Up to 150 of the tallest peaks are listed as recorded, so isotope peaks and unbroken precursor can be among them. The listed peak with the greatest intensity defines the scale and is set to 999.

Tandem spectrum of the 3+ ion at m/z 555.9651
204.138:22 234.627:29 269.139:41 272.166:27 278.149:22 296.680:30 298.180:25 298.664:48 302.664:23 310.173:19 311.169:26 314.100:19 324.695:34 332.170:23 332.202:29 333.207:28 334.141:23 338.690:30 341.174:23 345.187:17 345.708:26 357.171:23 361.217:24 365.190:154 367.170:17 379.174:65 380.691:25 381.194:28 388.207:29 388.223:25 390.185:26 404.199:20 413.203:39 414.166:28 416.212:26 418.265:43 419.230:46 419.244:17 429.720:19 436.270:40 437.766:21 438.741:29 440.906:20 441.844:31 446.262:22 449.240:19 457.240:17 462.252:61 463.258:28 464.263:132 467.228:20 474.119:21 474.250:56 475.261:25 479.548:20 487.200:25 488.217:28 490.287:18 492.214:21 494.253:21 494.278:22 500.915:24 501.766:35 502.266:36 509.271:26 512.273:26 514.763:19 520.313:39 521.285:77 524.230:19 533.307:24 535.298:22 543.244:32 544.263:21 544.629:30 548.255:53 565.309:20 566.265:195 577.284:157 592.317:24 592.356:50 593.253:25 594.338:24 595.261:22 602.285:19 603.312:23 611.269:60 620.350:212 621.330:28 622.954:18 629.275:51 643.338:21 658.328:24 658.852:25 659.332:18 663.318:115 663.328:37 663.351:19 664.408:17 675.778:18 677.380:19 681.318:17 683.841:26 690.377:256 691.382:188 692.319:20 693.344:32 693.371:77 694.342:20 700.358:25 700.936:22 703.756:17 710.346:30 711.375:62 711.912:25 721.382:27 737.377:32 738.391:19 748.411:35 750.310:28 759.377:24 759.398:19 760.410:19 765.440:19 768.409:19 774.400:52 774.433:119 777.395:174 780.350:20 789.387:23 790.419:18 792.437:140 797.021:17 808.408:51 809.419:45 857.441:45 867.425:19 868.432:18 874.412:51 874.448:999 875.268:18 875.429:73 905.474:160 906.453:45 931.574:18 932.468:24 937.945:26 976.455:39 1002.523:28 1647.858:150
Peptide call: LNHVGVATPSIDESVK
Estimated probability: 99%
Modifications: none | Mass error: +0.1 ppm | Bonds covered: 9 of 15 | Protein: Methylmalonyl CoA epimerase (CCNA_02011, A0A0H3C7Z1) | Species: Caulobacter vibrioides | Order not fixed by the main ion series: L1-H3, A7-T8, E13-K16
What each peak is: 462.25 is y4; 577.28 is y5; 690.38 is y6; 777.40 is y7; 874.45 is y8; 365.19 is b3; 464.26 is b4; 521.29 is b5; 620.35 is b6; 792.44 is b8; 759.38 is y7-H2O; 380.69 is y7-NH3++; 857.44 is y8-NH3; 514.76 is y10-H2O++; 711.38 is y14-NH3++; 774.43 is b8-H2O; 388.21 is b8-NH3++; 658.33 is b13-H2O++; 436.27 is a4; 592.36 is a6; 413.20 is int. PSID; 629.28 is int. PSIDES; 463.26 is y4 isotope; 691.38 is y6 isotope
Another precursor seems to contribute: AASHQAPPPAGFDLTGK (3+), giving 367.17 is b4; 418.27 is y4; 566.27 is b6; 663.32 is b7; 905.47 is y9; 1002.52 is y10

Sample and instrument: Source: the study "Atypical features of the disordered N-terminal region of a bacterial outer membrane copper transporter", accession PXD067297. organism=Caulobacter vibrioides NA1000. The sample: strain: NA1000; medium: PYE. The sample was digested using trypsin. MS instrument: timsTOF Pro.